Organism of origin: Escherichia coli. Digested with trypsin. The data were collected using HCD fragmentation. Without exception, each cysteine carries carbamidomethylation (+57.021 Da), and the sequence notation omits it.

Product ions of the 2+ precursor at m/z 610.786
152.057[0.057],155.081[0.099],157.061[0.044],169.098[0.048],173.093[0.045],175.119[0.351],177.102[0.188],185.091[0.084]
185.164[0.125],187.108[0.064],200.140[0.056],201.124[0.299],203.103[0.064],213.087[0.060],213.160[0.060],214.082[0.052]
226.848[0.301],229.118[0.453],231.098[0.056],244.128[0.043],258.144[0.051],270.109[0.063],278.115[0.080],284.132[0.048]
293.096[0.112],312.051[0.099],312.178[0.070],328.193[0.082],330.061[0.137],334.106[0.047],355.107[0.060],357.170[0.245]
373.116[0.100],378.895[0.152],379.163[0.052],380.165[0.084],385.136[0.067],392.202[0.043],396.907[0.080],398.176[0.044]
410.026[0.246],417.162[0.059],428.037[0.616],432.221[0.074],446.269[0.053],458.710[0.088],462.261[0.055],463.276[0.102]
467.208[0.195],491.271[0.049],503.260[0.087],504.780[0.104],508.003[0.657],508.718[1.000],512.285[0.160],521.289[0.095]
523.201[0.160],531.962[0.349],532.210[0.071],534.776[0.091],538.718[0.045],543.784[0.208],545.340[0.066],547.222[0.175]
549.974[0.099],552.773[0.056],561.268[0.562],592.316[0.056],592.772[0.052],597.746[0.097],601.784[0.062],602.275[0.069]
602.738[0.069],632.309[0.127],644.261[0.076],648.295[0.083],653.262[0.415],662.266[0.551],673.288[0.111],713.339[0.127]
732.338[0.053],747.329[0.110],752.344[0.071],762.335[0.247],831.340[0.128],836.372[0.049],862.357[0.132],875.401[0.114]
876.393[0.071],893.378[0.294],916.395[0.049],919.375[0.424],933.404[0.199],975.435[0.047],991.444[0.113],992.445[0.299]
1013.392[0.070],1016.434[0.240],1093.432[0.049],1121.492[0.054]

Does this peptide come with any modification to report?
None to report.

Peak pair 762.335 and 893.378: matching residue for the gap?
Peak-to-peak difference 131.043; matches methionine (M), residue mass 131.040.

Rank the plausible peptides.
VEVMNTDAEGR - 99%

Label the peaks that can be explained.
175.12 y1; 201.12 a2; 229.12 b2; 432.22 y4; 601.78 precursor-H2O²⁺; 602.28 precursor-NH3²⁺; 648.30 y6; 762.34 y7; 893.38 y8; 992.45 y9; 1121.49 y10
Another precursor seems to contribute: GFPGDDEEAQR, charge 2, m/z 610.76; its peaks: 503.26 y4; 747.33 y6; 862.36 y7; 919.38 y8; 1016.43 y9